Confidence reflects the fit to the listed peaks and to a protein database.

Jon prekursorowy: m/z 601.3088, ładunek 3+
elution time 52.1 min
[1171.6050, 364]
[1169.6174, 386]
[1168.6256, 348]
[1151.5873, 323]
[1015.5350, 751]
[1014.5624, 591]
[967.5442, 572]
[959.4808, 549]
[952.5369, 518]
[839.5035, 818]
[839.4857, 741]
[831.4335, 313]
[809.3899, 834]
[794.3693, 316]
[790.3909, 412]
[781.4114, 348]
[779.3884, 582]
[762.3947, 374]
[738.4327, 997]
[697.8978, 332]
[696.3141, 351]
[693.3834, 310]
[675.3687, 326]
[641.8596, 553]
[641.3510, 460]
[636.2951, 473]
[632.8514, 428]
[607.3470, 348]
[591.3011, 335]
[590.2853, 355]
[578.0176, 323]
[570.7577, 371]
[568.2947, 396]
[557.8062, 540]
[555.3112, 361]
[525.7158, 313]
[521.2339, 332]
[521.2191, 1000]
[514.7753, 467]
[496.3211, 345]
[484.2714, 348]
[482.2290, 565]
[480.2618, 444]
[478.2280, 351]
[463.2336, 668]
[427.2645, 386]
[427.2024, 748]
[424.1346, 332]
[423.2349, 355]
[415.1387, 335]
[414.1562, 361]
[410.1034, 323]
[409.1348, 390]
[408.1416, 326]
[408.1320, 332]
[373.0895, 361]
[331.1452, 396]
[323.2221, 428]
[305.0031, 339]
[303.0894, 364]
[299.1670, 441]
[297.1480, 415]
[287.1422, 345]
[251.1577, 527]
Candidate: DEYLINSQTIEHIVK
Match confidence: very likely
PTMs: none | Monoisotopic mass: 1800.9258 Da | Share of listed intensity explained: 23%
Annotation: 408.1416 -> b3, 484.2714 -> y8²⁺, 496.3211 -> y4, 521.2191 -> b4, 607.3470 -> y5-H2O, 632.8514 -> y11-NH3²⁺, 641.3510 -> y11²⁺, 697.8978 -> y12²⁺, 738.4327 -> y6, 839.5035 -> y7, 967.5442 -> y8, 1151.5873 -> y10-NH3, 1168.6256 -> y10

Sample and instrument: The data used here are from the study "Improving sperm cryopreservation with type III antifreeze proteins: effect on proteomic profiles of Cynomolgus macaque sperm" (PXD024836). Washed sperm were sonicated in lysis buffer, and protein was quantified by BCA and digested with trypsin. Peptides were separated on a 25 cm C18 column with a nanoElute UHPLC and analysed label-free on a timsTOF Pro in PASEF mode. Sample conditions: organism: Macaca fascicularis; material: sperm. The peptides come from proteins digested with trypsin. The instrument in this experiment was timsTOF Pro.